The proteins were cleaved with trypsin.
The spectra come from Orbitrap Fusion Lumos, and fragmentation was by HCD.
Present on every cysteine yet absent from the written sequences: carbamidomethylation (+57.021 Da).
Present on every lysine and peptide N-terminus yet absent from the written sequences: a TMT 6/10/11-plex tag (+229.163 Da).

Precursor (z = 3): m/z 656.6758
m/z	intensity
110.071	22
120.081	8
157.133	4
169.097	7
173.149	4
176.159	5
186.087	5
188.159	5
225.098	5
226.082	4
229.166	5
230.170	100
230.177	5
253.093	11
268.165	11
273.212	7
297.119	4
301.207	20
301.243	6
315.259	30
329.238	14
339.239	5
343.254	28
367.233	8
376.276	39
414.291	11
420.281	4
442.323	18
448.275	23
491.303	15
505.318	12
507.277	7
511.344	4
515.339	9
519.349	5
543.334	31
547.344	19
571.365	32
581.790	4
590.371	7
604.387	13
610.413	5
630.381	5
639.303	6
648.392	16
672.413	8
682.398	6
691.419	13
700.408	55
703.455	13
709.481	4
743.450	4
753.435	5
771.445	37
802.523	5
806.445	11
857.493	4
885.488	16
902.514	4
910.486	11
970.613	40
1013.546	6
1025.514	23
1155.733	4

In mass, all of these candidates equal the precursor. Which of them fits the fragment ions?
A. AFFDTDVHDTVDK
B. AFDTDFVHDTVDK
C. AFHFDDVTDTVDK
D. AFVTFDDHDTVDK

D, AFVTFDDHDTVDK.

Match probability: 0.99
Identified fragments:
mz,ion
230.170,cleaved tag
376.276,y1
1025.514,b7
448.275,b2
110.071,imm. H
301.207,b1
547.344,b3
648.392,b4
491.303,y2
691.419,y4
806.445,y5
910.486,b6
120.081,imm. F
590.371,y3
273.212,a1
639.303,b9²⁺
519.349,a3
630.381,b4-H2O
420.281,a2
581.790,b8²⁺